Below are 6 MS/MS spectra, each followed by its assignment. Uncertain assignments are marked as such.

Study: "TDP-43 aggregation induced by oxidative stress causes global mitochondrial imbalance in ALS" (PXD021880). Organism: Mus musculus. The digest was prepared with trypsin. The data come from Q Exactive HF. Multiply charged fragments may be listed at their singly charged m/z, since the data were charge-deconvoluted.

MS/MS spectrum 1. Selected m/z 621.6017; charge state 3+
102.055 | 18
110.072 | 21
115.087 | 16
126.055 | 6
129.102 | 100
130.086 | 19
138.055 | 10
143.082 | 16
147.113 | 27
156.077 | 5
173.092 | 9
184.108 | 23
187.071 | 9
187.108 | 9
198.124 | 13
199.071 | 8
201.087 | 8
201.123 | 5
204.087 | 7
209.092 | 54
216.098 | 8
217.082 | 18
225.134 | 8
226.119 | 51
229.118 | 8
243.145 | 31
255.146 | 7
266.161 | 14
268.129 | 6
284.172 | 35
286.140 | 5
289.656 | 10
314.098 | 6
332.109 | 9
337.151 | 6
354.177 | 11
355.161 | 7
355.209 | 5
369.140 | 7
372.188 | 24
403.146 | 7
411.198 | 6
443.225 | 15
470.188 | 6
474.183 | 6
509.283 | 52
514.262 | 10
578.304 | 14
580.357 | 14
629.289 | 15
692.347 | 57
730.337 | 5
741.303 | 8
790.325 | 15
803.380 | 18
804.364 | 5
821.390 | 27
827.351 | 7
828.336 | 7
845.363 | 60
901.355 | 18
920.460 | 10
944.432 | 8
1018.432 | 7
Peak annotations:
m/z 147.113: y1 +K
m/z 284.172: y2 +H
m/z 509.283: y4 +PQ
m/z 255.146: y4++
m/z 790.325: y6 +NS(+79.97)
m/z 1018.432: y8 +VE
m/z 243.145: b2 +NK
m/z 372.188: b3 +E
m/z 443.225: b4 +A
m/z 514.262: b5 +A
m/z 629.289: b6 +D
m/z 730.337: b7 +T
m/z 845.363: b8 +D
m/z 944.432: b9 +V
m/z 129.102: y1-H2O
m/z 130.086: y1-NH3
m/z 266.161: y2-H2O
m/z 578.304: y5-H3PO4
m/z 289.656: y5-H3PO4++
m/z 692.347: y6-H3PO4
m/z 821.390: y7-H3PO4
m/z 901.355: y7-H2O
m/z 411.198: y7-H3PO4++
m/z 920.460: y8-H3PO4
m/z 225.134: b2-H2O
m/z 226.119: b2-NH3
m/z 354.177: b3-H2O
m/z 355.161: b3-NH3
m/z 827.351: b8-H2O
m/z 828.336: b8-NH3
m/z 115.087: int. AA-CO
m/z 143.082: int. AA
m/z 173.092: int. EA-CO
m/z 187.071: int. AD
m/z 199.071: int. DT-H2O
m/z 201.087: int. EA
m/z 201.123: int. VE-CO
m/z 217.082: int. DT
m/z 229.118: int. VE
m/z 314.098: int. DTD-H2O
m/z 332.109: int. DTD
m/z 403.146: int. ADTD
m/z 102.055: immonium E
m/z 110.072: immonium H
What it could be:
1) NKEAADTDVENS(+79.97)PQHK [almost certain, 99%]
Chemical formula: C72H116N23O33P; Theoretical neutral mass: 1861.7844 Da; Source protein: PIN2/TERF1-interacting telomerase inhibitor 1 (Pinx1, Q9CZX5); Protein's organism: Mus musculus; Observed mass: 1861.783 Da

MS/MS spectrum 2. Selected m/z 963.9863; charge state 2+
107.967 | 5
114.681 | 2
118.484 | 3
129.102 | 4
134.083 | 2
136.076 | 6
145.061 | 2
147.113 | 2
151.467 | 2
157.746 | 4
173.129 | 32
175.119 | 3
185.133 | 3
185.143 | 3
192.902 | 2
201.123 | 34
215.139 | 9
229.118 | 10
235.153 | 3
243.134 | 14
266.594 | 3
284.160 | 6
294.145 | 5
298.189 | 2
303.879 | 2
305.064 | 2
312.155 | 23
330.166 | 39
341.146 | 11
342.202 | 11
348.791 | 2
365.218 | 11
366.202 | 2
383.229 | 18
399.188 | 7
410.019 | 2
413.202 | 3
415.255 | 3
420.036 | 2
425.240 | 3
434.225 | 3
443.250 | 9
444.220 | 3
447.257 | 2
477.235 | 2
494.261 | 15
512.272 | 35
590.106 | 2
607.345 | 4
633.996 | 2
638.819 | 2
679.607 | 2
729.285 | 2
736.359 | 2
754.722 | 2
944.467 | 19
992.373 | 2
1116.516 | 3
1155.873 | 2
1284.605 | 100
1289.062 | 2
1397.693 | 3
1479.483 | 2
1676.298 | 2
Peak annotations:
m/z 147.113: y1 +K
m/z 434.225: y4 +SEA
m/z 944.467: y9
m/z 1116.516: y10 +D(+57.02)
m/z 1284.605: y12 +PA
m/z 1397.693: y13 +I
m/z 201.123: b2 +TV
m/z 330.166: b3 +E
m/z 443.250: b4 +L
m/z 129.102: y1-H2O
m/z 312.155: b3-H2O
m/z 425.240: b4-H2O
m/z 512.272: b5-H2O
m/z 173.129: a2
m/z 415.255: a4
m/z 215.139: int. EL-CO
m/z 229.118: int. VE
m/z 243.134: int. EL
m/z 341.146: int. PAD(+57.02)
m/z 342.202: int. VEL
What it could be:
1) TVELSIPAD(+57.02)PANLDSEAK [more likely than not, 75%]
Observed mass: 1925.958 Da

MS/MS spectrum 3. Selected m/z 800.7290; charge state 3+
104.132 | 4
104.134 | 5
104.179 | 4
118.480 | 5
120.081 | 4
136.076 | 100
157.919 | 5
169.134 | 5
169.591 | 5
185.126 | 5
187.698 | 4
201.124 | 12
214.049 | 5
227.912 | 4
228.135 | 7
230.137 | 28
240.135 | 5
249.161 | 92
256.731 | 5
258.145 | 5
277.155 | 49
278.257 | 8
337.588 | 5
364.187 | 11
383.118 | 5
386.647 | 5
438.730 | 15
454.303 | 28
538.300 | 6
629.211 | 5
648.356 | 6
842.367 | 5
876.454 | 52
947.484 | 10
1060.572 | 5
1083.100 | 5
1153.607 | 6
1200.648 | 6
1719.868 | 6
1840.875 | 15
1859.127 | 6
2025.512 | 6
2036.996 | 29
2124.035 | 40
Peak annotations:
m/z 648.356: y6
m/z 876.454: y8 +PM
m/z 438.730: y8++
m/z 947.484: y9 +A
m/z 1060.572: y10 +I
m/z 1840.875: y19
m/z 2036.996: y21 +PV
m/z 2124.035: y22 +S
m/z 277.155: b2 +YL
m/z 364.187: b3 +S
m/z 258.145: y2-H2O
m/z 249.161: a2
m/z 201.124: int. LS
m/z 136.076: immonium Y
What it could be:
1) YLSPVSAEGAQGGTIAPMTGTIEK, carrying a sodium ion in place of a proton (+21.982 Da) at an undetermined site [about even, 40%]
Observed mass: 2399.165 Da

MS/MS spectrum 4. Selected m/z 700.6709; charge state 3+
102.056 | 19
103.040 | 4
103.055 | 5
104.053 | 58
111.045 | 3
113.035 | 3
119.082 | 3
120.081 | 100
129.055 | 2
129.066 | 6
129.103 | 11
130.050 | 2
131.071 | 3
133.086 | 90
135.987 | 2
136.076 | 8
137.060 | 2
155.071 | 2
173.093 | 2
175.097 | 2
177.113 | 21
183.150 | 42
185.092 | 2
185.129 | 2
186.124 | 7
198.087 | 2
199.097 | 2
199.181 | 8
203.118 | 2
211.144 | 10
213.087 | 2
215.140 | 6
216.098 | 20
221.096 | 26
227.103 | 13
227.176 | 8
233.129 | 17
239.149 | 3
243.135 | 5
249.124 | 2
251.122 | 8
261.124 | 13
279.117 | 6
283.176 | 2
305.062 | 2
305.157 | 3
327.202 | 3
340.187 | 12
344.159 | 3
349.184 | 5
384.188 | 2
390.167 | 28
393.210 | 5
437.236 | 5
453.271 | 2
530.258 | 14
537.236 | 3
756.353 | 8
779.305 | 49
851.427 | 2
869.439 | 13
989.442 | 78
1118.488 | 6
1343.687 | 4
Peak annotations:
m/z 221.096: y2 +MA
m/z 779.305: y6
m/z 989.442: y8 +PI
m/z 1118.488: y9 +E
m/z 216.098: b2 +TN
m/z 530.258: b5 +GKE
m/z 756.353: b7 +PE
m/z 869.439: b8 +L
m/z 198.087: b2-H2O
m/z 384.188: b4-NH3
m/z 305.157: b6-H2O++
m/z 851.427: b8-H2O
m/z 183.150: int. PI-CO
m/z 186.124: int. GK
m/z 199.181: int. LL-CO
m/z 211.144: int. PI
m/z 215.140: int. EL-CO
m/z 227.103: int. EP
m/z 227.176: int. LL
m/z 233.129: int. PY-CO
m/z 243.135: int. EL
m/z 251.122: int. FM-CO
m/z 261.124: int. PY
m/z 279.117: int. FM
m/z 340.187: int. PEL
m/z 453.271: int. PELL
m/z 102.056: immonium E
m/z 104.053: immonium M
m/z 120.081: immonium F
m/z 136.076: immonium Y
What it could be:
1) TNGKEPELLEPIPYEFMA plus a sodium ion in place of a proton (+21.982 Da), site not determined [about even, 40%]
Observed mass: 2098.991 Da

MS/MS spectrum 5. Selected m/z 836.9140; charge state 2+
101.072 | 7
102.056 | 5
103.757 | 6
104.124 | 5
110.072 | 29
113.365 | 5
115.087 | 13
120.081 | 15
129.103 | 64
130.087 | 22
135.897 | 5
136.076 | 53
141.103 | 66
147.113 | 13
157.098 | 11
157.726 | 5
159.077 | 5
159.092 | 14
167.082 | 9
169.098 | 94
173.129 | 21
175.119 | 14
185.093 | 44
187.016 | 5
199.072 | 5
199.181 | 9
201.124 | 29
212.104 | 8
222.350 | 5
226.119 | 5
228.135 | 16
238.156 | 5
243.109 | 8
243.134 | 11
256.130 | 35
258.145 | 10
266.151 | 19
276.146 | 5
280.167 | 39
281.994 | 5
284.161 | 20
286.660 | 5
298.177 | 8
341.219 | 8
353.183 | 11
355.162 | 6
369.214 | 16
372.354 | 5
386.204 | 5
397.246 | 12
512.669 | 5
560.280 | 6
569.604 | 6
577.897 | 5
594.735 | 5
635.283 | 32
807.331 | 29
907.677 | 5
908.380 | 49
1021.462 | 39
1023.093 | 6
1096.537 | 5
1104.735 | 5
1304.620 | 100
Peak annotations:
m/z 147.113: y1 +K
m/z 635.283: y5
m/z 807.331: y7 +GD
m/z 908.380: y8 +T
m/z 1021.462: y9 +L
m/z 1304.620: y12 +PSV
m/z 201.124: b2 +LS
m/z 298.177: b3 +P
m/z 369.214: b4 +A
m/z 129.103: y1-H2O
m/z 130.087: y1-NH3
m/z 258.145: y2-NH3
m/z 280.167: b3-H2O
m/z 173.129: a2
m/z 341.219: a4
m/z 256.130: int. SPA
m/z 266.151: int. PAP
m/z 284.161: int. PSV
m/z 353.183: int. SPAP
m/z 397.246: int. PSVL
m/z 101.072: immonium Q
What it could be:
1) LSPAPSVLTGDGC(+57.02)E(+14.02)QK [more likely than not, 75%]
2) LSPAPSVLTGD(+14.02)GC(+57.02)EQK [less likely, 5%]
Observed mass: 1671.813 Da

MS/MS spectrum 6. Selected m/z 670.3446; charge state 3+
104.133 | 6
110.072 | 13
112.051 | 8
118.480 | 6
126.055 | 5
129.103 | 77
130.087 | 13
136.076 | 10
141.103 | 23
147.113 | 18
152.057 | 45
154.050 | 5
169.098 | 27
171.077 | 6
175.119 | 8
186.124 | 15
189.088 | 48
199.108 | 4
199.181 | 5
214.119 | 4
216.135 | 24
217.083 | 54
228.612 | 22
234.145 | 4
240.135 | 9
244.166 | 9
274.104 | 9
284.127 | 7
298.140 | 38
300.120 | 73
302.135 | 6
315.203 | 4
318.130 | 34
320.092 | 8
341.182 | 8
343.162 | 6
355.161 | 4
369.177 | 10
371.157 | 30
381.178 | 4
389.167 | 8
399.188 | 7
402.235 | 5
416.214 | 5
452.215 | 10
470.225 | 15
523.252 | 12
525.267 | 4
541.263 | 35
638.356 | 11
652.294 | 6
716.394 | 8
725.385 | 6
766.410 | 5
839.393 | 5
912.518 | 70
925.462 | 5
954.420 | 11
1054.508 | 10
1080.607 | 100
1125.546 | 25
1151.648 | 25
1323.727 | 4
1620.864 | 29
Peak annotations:
m/z 147.113: y1 +K
m/z 315.203: y3 +PA
m/z 402.235: y4 +S
m/z 716.394: y6 +EK(+57.02)
m/z 912.518: y8 +PV
m/z 1080.607: y10 +PA
m/z 1151.648: y11 +A
m/z 1323.727: y13 +TA
m/z 1620.864: y16 +PAE
m/z 217.083: b2 +SE
m/z 318.130: b3 +T
m/z 389.167: b4 +A
m/z 129.103: y1-H2O
m/z 130.087: y1-NH3
m/z 300.120: b3-H2O
m/z 371.157: b4-H2O
m/z 189.088: a2
m/z 141.103: int. AP-CO
m/z 169.098: int. AP
m/z 240.135: int. APA
m/z 284.127: int. ETA-H2O
m/z 298.140: int. PAE
m/z 302.135: int. ETA
m/z 341.182: int. TAPA
m/z 369.177: int. APAE
m/z 399.188: int. ETAP
m/z 470.225: int. PAETA
m/z 541.263: int. PAETAA
What it could be:
1) SETAPAETAAPAPVEK(+57.02)SPAK [about even, 45%]
2) SETAPAETAAPAPVE(+57.02)KSPAK [less likely, 30%]
Observed mass: 2008.012 Da